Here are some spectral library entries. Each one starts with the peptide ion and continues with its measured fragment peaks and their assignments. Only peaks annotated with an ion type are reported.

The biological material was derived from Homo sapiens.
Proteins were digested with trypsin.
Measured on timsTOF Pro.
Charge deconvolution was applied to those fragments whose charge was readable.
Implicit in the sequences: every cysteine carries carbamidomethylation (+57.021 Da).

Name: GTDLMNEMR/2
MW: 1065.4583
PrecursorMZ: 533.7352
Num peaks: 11
256.0881 61 b3-H2O
274.1023 110 b3
289.1283 27 y2-NH3
435.2003 75 y3
524.7332 42 precursor-H2O(2+)
549.2432 488 y4
662.2705 37 y5-H2O
680.2846 999 y5
744.2958 28 b7-NH3
793.3696 213 y6
908.3998 274 y7
Est. probability: 0.99

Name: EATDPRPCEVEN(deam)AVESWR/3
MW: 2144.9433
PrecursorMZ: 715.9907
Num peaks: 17
361.1938 89 y2
399.1528 210 b4-H2O
417.1588 191 b4
448.2255 267 y3
577.2727 999 y4
640.2871 104 internal PRPCE
676.3423 668 y5
747.3826 289 y6
862.4092 605 y7
991.4517 144 y8
992.4543 148 y8 iso1
1038.4329 380 b9-H2O
1056.4543 105 b9
1137.5050 192 b10-H2O
1155.5120 90 b10
1729.8031 999 y14
1945.8798 675 y16
Est. probability: 0.99